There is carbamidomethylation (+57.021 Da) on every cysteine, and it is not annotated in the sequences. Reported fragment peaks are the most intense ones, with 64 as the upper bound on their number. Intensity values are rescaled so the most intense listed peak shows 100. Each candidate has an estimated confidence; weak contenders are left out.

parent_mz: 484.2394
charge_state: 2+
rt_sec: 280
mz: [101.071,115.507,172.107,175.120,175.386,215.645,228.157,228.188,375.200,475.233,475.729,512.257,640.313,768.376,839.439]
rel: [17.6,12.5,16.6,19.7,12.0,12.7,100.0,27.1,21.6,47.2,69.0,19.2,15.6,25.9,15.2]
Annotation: y1 (175.12), y3 (375.20), y4 (512.26), y5 (640.31), y6 (768.38), a1 (101.07), a2 (172.11), parent-H2O(2+) (475.23), parent-NH3(2+) (475.73)
Suggested sequence: QAQQHAER (very strong, 99%)
Modifications: none; Elemental formula: C38H62N16O14; Calculated monoisotopic mass: 966.4631 Da; Error: +1.1 ppm; From protein: Superoxide dismutase [Cu-Zn] (SOD3, A0A9L0SUY6); Location: 277-284

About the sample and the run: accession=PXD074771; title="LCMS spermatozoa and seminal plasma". Sample: Equus caballus. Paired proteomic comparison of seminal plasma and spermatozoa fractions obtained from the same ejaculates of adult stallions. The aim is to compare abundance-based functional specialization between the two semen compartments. Sample details: material: seminal plasma. The digest was prepared with trypsin. For these measurements the instrument was Q Exactive HF and fragmentation was done by HCD.